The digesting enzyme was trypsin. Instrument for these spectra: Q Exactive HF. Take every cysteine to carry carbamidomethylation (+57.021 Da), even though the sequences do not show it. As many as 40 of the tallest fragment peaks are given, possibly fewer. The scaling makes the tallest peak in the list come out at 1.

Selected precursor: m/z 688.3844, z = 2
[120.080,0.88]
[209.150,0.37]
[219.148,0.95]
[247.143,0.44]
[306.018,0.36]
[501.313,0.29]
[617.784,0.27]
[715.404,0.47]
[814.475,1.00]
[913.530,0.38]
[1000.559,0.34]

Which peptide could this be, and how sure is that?
VFESVVVDVLNR
Confidence in the match: confident, 99%

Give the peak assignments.
814.48: y7 | 219.15: a2 | 120.08: Imm-F | 715.40: y6 | 247.14: b2 | 913.53: y8 | 1000.56: y9 | 501.31: y4

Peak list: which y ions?
y4, y6, y7, y8 and y9.